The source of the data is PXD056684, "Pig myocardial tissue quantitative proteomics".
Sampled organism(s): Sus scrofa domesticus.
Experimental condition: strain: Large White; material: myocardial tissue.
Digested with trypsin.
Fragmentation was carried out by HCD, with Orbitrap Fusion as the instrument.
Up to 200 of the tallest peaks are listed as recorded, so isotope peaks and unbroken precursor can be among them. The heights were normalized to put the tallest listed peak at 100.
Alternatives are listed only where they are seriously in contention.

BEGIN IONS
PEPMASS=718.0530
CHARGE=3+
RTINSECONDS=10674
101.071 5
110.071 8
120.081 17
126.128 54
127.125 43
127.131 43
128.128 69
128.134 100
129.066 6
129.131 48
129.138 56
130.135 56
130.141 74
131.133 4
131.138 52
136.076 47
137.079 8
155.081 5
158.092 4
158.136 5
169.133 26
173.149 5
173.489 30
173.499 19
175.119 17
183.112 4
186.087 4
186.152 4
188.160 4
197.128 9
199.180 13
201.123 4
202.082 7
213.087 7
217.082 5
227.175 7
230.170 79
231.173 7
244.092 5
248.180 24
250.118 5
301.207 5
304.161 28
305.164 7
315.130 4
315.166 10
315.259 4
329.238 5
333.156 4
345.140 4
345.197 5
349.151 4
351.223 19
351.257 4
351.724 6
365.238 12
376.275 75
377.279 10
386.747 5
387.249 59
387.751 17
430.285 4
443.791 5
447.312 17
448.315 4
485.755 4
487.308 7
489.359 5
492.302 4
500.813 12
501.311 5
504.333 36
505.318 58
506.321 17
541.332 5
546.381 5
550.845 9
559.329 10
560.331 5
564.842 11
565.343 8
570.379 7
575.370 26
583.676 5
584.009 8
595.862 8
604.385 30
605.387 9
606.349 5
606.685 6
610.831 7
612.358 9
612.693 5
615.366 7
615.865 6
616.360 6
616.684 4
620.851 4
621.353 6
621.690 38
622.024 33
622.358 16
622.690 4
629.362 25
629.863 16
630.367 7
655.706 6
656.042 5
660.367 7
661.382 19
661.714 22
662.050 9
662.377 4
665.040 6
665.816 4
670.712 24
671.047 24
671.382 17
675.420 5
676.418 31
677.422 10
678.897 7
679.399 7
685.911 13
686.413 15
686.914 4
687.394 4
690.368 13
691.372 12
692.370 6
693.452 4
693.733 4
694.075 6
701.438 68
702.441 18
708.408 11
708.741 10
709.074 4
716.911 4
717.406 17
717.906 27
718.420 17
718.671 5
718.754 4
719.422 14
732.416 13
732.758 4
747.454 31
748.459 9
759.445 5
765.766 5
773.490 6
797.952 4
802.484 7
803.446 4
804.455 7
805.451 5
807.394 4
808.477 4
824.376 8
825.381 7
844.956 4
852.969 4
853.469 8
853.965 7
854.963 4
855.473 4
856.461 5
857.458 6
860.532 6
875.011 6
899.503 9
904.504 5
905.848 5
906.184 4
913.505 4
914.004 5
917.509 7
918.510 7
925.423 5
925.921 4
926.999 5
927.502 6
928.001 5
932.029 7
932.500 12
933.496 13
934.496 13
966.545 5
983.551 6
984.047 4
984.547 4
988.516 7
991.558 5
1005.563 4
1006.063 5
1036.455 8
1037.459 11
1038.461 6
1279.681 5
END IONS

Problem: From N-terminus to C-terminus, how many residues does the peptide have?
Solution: The peptide is 18 residues long.

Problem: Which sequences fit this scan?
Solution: LLSNLFANYAGADTPVEK[TMT6plex] 99%

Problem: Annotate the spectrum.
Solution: 376.275 is y_1 | 505.318 is y_2 | 604.385 is y_3 | 701.438 is y_4 | 351.223 is y_4(2+) | 802.484 is y_5 | 917.509 is y_6 | 1279.681 is y_10 | 227.175 is b_2 | 541.332 is b_5 | 759.445 is b_7 | 487.308 is y_2-H2O | 899.503 is y_6-H2O | 856.461 is b_8-NH3 | 199.180 is a_2 | 244.092 is internal-GAD | 315.130 is internal-AGAD | 315.166 is internal-LSN | 333.156 is internal-FAN | 345.140 is internal-GADT | 349.151 is internal-ANY | 120.081 is immonium F | 136.076 is immonium Y | 230.170 is whole tag | 126.128 is tag reporter | 127.125 is tag reporter | 127.131 is tag reporter | 128.128 is tag reporter | 128.134 is tag reporter | 129.131 is tag reporter | 129.138 is tag reporter | 130.135 is tag reporter | 130.141 is tag reporter | 131.133 is tag reporter | 131.138 is tag reporter | 137.079 is immonium Y isotope | 231.173 is whole tag isotope | 351.724 is y_4(2+) isotope | 377.279 is y_1 isotope | 506.321 is y_2 isotope | 605.387 is y_3 isotope | 702.441 is y_4 isotope | 918.510 is y_6 isotope

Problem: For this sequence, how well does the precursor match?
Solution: Taking 718.0544 as the calculated m/z, the error equals -2.0 ppm.

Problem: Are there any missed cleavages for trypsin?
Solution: No missed sites.